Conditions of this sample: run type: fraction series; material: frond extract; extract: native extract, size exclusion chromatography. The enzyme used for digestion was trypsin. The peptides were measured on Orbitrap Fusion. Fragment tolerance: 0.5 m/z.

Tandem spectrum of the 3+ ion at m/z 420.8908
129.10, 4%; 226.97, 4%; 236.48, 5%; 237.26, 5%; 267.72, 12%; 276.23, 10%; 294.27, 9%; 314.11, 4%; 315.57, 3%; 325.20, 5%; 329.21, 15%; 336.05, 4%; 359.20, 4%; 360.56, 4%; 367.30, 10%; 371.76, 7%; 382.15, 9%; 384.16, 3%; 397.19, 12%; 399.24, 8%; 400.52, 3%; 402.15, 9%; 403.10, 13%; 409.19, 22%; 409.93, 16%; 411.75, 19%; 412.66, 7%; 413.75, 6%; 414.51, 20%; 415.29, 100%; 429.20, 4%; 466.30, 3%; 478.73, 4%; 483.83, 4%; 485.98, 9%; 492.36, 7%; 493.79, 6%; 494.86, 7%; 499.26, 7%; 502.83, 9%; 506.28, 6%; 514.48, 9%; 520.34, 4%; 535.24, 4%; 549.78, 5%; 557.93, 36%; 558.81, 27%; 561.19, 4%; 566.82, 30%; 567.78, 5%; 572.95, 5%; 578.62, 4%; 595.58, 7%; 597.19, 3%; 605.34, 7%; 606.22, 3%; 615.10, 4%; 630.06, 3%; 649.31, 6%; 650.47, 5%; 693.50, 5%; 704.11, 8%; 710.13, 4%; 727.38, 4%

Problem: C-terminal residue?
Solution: Residue: lysine (K).

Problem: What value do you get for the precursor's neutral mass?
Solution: A neutral mass of 1259.651 Da follows from (m/z − 1.00728) × 3.

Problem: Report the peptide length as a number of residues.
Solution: 10 amino acid residues.

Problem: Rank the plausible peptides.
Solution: KQELLDHYSK (high)

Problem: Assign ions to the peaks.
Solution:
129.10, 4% [unknown]; 226.97, 4% [unknown]; 236.48, 5% [unknown]; 237.26, 5% [unknown]; 267.72, 12% [y4++]; 276.23, 10% [unknown]; 294.27, 9% [unknown]; 314.11, 4% [unknown]; 315.57, 3% [unknown]; 325.20, 5% [y5++]; 329.21, 15% [unknown]; 336.05, 4% [unknown]; 359.20, 4% [unknown]; 360.56, 4% [unknown]; 367.30, 10% [unknown]; 371.76, 7% [unknown]; 382.15, 9% [y6++]; 384.16, 3% [unknown]; 397.19, 12% [y3+]; 399.24, 8% [unknown]; 400.52, 3% [unknown]; 402.15, 9% [unknown]; 403.10, 13% [unknown]; 409.19, 22% [unknown]; 409.93, 16% [unknown]; 411.75, 19% [unknown]; 412.66, 7% [unknown]; 413.75, 6% [unknown]; 414.51, 20% [unknown]; 415.29, 100% [precursor-H2O+++]; 429.20, 4% [unknown]; 466.30, 3% [unknown]; 478.73, 4% [unknown]; 483.83, 4% [unknown]; 485.98, 9% [unknown]; 492.36, 7% [unknown]; 493.79, 6% [unknown]; 494.86, 7% [unknown]; 499.26, 7% [b4+]; 502.83, 9% [y8++]; 506.28, 6% [unknown]; 514.48, 9% [b8++]; 520.34, 4% [unknown]; 535.24, 4% [unknown]; 549.78, 5% [unknown]; 557.93, 36% [b9++]; 558.81, 27% [unknown]; 561.19, 4% [unknown]; 566.82, 30% [y9++]; 567.78, 5% [unknown]; 572.95, 5% [unknown]; 578.62, 4% [unknown]; 595.58, 7% [unknown]; 597.19, 3% [unknown]; 605.34, 7% [unknown]; 606.22, 3% [unknown]; 615.10, 4% [unknown]; 630.06, 3% [unknown]; 649.31, 6% [y5+]; 650.47, 5% [unknown]; 693.50, 5% [unknown]; 704.11, 8% [unknown]; 710.13, 4% [unknown]; 727.38, 4% [b6+]

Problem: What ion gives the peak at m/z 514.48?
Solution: At m/z 514.48: b8++, corresponding to the first 8 residues (KQELLDHY), charge 2+.

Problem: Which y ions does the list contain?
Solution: y3, y4, y5, y6, y8 and y9.

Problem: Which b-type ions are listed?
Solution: b4, b6, b8 and b9.